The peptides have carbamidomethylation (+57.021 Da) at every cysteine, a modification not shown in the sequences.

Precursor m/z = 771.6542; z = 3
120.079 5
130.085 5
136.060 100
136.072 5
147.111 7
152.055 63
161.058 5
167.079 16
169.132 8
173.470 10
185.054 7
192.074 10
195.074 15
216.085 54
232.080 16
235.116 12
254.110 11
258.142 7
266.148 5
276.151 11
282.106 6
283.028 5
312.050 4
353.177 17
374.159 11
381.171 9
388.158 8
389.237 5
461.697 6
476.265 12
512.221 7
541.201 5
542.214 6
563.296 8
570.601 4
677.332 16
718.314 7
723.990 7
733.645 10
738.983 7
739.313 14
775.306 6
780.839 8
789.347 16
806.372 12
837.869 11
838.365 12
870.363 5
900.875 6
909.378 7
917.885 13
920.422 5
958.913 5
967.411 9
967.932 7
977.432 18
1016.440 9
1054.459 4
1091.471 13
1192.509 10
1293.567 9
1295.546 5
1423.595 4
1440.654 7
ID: DS(ph)PVCPHFTTNGNENSSIEK (0.99)
Modifications: phosphorylation on S2 | Formula: C92H142N27O39PS | Bond coverage: 18 of 19 | Protein: Lipopolysaccharide-responsive and beige-like anchor protein (LRBA, P50851) | Location: 978-997 | Species: Homo sapiens | Order taken from the database: D1-S2
What each peak is:
120.079 5 immonium F
130.085 5 y1-NH3
136.060 100 unknown
136.072 5 unknown
147.111 7 y1
152.055 63 unknown
161.058 5 unknown
167.079 16 unknown
169.132 8 unknown
173.470 10 unknown
185.054 7 b2-H3PO4
192.074 10 unknown
195.074 15 unknown
216.085 54 unknown
232.080 16 unknown
235.116 12 unknown
254.110 11 unknown
258.142 7 y2-H2O
266.148 5 unknown
276.151 11 y2
282.106 6 b3-H3PO4
283.028 5 b2
312.050 4 unknown
353.177 17 unknown
374.159 11 TTNG internal
381.171 9 b4-H3PO4
388.158 8 b7-H3PO4 2+
389.237 5 y3
461.697 6 b8-H3PO4 2+
476.265 12 y4
512.221 7 b9-H3PO4 2+
541.201 5 b5-H3PO4
542.214 6 CPHF internal
563.296 8 y5
570.601 4 unknown
677.332 16 y6
718.314 7 unknown
723.990 7 unknown
733.645 10 unknown
738.983 7 parent-H3PO4 3+
739.313 14 parent-H3PO4 3+ 13C
775.306 6 b7-H3PO4
780.839 8 y14-NH3 2+
789.347 16 y14 2+
806.372 12 y7
837.869 11 y15 2+
838.365 12 y15 2+ 13C
870.363 5 unknown
900.875 6 unknown
909.378 7 y16-NH3 2+
917.885 13 y16 2+
920.422 5 y8
958.913 5 y17-NH3 2+
967.411 9 y17 2+
967.932 7 unknown
977.432 18 y9
1016.440 9 unknown
1054.459 4 unknown
1091.471 13 y10
1192.509 10 y11
1293.567 9 y12
1295.546 5 b12-H3PO4
1423.595 4 y13-NH3
1440.654 7 y13

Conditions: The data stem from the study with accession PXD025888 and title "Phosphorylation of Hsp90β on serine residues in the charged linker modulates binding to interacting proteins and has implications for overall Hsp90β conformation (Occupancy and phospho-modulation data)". This sample is of Homo sapiens origin. What were the spectra measured on? Orbitrap Fusion.